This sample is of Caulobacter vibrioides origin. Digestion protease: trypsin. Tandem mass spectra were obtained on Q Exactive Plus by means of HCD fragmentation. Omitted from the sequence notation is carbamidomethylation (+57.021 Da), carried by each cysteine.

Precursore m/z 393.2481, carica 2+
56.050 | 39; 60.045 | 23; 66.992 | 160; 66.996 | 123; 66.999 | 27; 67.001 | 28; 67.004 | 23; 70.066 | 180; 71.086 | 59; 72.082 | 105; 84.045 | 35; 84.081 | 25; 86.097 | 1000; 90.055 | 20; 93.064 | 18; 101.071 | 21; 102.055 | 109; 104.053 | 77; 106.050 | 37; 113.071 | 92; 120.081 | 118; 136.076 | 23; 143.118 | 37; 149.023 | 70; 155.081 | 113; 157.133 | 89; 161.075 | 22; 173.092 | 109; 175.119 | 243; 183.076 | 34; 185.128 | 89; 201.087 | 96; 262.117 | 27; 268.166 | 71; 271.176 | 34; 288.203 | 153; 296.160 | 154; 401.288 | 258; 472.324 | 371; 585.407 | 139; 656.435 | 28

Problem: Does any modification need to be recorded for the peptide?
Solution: None to report.

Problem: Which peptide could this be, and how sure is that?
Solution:
1. EALALLR (90%)
2. EAIAILR (10%)

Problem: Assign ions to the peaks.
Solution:
84.045  imm(E-18)
86.097  imm(L/I)
102.055  a1
157.133  AL-28 internal
173.092  a2
175.119  y1
183.076  b2-18
185.128  AL internal
201.087  b2
271.176  y2-17
288.203  y2
296.160  b3-18
401.288  y3
472.324  y4
585.407  y5

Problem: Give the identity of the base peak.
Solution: The signal at m/z 86.097 is annotated imm(L/I): the immonium ion of leucine or isoleucine.